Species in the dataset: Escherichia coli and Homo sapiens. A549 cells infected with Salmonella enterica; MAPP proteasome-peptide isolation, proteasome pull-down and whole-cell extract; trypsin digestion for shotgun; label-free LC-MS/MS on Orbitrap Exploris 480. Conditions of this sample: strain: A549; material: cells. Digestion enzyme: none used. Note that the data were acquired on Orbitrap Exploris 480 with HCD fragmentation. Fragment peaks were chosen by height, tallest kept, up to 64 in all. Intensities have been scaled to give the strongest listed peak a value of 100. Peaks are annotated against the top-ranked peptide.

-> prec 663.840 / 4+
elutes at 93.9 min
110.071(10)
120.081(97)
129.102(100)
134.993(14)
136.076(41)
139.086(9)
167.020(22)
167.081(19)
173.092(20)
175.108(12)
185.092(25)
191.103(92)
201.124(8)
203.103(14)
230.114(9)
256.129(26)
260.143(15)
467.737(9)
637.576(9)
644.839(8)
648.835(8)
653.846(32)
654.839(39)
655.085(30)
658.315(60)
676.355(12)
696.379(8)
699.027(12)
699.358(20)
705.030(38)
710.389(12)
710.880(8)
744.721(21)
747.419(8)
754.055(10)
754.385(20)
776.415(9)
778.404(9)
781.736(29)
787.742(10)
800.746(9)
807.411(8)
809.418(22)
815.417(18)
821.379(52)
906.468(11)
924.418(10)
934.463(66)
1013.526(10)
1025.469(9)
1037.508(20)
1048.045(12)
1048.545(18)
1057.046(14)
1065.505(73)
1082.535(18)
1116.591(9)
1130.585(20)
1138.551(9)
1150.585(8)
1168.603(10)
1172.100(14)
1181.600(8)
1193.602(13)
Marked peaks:
| m/z | ion |
|---|---|
| 120.081 | immonium F |
| 136.076 | immonium Y |
| 173.092 | y2-H2O |
| 175.108 | int(TT-CO) |
| 185.092 | int(TT-H2O) |
| 191.103 | y2 |
| 203.103 | int(TT) |
| 260.143 | int(MK) |
| 467.737 | b8^2 |
| 644.839 | b11-H2O^2 |
| 653.846 | b11^2 |
| 658.315 | b6 |
| 705.030 | b18^3 |
| 710.389 | b12^2 |
| 754.055 | b19^3 |
| 754.385 | b19^3 13C |
| 787.742 | b20^3 |
| 821.379 | b7 |
| 906.468 | a8 |
| 934.463 | b8 |
| 1013.526 | b17^2 |
| 1037.508 | a9 |
| 1048.045 | b18-H2O^2 |
| 1048.545 | b18-H2O^2 13C |
| 1057.046 | b18^2 |
| 1065.505 | b9 |
| 1130.585 | b19^2 |
| 1172.100 | b20-H2O^2 |
| 1193.602 | b10 |
Peptide: GRDLTDYLMKILTERGYSFTTTA (confident, 99%)
PTMs: none | Bonds covered: 12 of 22 | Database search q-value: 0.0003 | Observed mass: 2651.331 Da | Order taken from the database: G1-D6, T13-Y17, T22-A23